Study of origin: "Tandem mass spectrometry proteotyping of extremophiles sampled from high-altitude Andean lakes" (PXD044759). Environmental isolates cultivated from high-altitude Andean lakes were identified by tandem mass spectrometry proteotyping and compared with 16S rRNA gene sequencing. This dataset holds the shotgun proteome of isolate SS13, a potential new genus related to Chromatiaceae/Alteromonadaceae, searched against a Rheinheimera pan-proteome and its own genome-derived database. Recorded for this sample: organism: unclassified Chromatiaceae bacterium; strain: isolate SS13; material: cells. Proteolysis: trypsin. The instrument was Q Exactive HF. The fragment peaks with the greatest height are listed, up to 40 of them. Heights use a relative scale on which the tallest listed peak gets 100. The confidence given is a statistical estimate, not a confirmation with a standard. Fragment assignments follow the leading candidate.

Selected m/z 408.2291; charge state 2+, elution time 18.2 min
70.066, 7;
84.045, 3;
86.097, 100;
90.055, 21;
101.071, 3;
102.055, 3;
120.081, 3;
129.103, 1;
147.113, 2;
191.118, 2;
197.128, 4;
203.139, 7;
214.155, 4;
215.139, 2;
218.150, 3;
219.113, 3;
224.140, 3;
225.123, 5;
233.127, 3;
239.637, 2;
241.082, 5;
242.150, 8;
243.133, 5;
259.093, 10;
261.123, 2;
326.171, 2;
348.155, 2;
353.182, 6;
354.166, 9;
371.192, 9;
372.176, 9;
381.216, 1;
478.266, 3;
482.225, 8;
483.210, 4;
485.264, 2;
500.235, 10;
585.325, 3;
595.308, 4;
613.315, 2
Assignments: immonium E-18 at 84.05, immonium L/I at 86.10, y1 at 90.06, a1 at 101.07, immonium E at 102.06, y2 at 203.14, a2 at 214.16, int(LE-28) at 215.14, b2-18 at 224.14, b2-17 at 225.12, int(EE-18) at 241.08, b2 at 242.15, int(LE) at 243.13, int(EE) at 259.09, b3-18 at 353.18, b3-17 at 354.17, b3 at 371.19, int(LEE) at 372.18, b4-18 at 482.23, b4-17 at 483.21, int(LEEL) at 485.26, b4 at 500.24, a5 at 585.33, b5-18 at 595.31, b5 at 613.32
Assignment: QLEELLA
How sure: 0.60
Other contenders: QIEEILA (0.30); QIEEIIA (0.10)